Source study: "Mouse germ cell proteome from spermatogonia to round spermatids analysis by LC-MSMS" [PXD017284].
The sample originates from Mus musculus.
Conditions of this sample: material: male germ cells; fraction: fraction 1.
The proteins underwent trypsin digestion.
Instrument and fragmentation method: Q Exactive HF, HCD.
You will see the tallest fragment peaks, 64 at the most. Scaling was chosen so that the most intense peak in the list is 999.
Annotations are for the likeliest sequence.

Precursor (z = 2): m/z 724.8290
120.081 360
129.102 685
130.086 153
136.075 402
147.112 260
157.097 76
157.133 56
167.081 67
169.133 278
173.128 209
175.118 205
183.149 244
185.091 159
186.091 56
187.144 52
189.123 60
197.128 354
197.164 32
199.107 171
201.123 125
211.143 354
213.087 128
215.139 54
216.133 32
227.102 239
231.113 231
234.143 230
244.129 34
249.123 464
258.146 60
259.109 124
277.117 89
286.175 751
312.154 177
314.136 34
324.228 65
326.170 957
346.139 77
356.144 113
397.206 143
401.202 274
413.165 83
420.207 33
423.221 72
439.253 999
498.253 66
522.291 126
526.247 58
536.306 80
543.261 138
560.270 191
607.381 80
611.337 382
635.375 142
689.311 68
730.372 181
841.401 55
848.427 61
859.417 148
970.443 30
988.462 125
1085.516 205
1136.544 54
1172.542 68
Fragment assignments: 129.102 = y1-H2O, 249.123 = a2, 136.075 = immonium Y, 120.081 = immonium F, 147.112 = y1, 234.143 = y2, 1085.516 = y9, 560.270 = y4, 730.372 = y6, 130.086 = y1-NH3, 859.417 = y7, 397.206 = y3, 543.261 = y9++, 988.462 = y8, 259.109 = b2-H2O, 356.144 = int(PEE), 277.117 = b2, 413.165 = int(PEEG), 346.139 = b3-H2O, 689.311 = int(PEEGLY), 1172.542 = y10, 526.247 = int(PEEGL), 841.401 = y7-H2O, 314.136 = int(SPE), 216.133 = y2-H2O, 970.443 = y8-H2O
Peptide: EFSPEEGLYYSK
How sure: firm
Formula: C67H93N13O23
Theoretical neutral mass: 1447.6507 Da
Bond coverage: 9 of 11
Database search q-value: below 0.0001
Neutral mass: 1447.643 Da